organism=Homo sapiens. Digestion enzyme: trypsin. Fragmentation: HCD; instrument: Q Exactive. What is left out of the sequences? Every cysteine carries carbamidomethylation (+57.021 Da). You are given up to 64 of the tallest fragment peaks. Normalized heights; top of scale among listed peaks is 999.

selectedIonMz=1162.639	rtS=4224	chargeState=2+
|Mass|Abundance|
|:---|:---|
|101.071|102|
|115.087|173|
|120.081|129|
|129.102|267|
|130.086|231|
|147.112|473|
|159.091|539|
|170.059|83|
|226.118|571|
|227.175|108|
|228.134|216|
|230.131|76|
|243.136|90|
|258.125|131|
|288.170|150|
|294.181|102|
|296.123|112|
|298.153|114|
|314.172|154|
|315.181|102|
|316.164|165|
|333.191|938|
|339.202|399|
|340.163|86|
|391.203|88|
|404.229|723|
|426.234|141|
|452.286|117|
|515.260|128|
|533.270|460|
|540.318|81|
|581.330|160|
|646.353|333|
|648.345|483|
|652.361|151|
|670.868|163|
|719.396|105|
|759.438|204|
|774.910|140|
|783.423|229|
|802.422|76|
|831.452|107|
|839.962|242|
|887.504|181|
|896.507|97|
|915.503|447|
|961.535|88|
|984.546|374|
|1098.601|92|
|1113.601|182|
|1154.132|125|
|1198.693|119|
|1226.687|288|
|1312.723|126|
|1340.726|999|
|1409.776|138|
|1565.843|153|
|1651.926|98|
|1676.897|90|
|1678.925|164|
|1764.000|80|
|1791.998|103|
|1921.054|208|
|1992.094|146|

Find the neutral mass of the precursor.
In daltons, 2323.263, from (m/z − 1.00728) × 2.

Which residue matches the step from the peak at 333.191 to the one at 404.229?
The residue matching the gap of 71.038 is alanine (A), residue mass 71.037.

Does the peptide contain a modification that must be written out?
No modification to report.

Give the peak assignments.
147.112 y1
333.191 y2
404.229 y3
533.270 y4
646.353 y5
759.438 y6
887.504 y7
984.546 y8
1098.601 y9
1312.723 y11
1409.776 y12
228.134 b2
648.345 b5
802.422 b7
915.503 b8
1113.601 b10
1226.687 b11
1340.726 b12
670.868 b12++
719.396 b13++
1565.843 b14
783.423 b14++
1678.925 b15
839.962 b15++
1791.998 b16
896.507 b16++
1921.054 b17
1992.094 b18
129.102 y1-H2O
130.086 y1-NH3
315.181 y2-H2O
316.164 y2-NH3
515.260 y4-H2O
774.910 b14-NH3++
831.452 b15-NH3++
1198.693 a11
1154.132 p-NH3++
226.118 PQ internal
227.175 LL internal
230.131 AW-CO internal
258.125 AW internal
314.172 LEA internal
339.202 PQL internal
340.163 NPQ internal
426.234 PTLN internal
452.286 PQLL internal
581.330 PQLLE internal
652.361 PQLLEA internal
101.071 imm. Q
159.091 imm. W

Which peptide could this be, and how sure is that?
LNYTRPGLPTLNPQLLEAWK
P(correct): 99%

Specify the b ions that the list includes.
b2, b5, b7, b8, b10, b11, b12, b13, b14, b15, b16, b17 and b18.